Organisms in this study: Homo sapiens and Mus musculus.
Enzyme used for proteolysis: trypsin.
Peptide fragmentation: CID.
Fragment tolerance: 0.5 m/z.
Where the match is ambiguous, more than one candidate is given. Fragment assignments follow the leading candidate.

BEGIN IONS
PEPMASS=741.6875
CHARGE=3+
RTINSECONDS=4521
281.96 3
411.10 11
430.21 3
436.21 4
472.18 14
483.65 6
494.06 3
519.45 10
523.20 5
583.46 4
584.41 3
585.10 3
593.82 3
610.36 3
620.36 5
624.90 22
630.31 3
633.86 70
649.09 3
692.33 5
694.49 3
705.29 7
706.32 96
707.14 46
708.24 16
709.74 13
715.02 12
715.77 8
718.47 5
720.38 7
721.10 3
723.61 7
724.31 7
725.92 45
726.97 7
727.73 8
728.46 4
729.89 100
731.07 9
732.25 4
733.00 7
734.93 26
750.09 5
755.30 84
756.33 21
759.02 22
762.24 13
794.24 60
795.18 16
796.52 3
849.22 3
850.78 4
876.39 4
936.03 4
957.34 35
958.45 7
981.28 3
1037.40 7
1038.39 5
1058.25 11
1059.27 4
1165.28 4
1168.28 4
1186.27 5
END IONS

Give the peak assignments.
y3 = 436.21, y4 = 523.20, y7 = 794.24, y8 = 957.34, y9 = 1058.25, y10²⁺ = 593.82, y14²⁺ = 734.93, y16²⁺ = 876.39, b4 = 472.18, b6 = 755.30, b10 = 1037.40, b10²⁺ = 519.45, b12²⁺ = 633.86, b13²⁺ = 715.02, b14²⁺ = 759.02, b16²⁺ = 850.78, y14-H2O²⁺ = 725.92, b12-H2O²⁺ = 624.90, b13-H2O²⁺ = 706.32, b6 M+1 = 756.33, y7 M+1 = 795.18, y8 M+1 = 958.45, b10 M+1 = 1038.39, y9 M+1 = 1059.27

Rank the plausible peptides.
(tmt)-GGGAPWPGGAQTYSPSSTC(cam)R
Posterior probability: 0.99

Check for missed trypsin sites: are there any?
None were missed.

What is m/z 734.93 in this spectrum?
m/z 734.93: y14²⁺, the last 14 residues (PGGAQTYSPSSTCR), charge 2+.

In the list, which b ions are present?
b4, b6, b10, b12, b13, b14 and b16.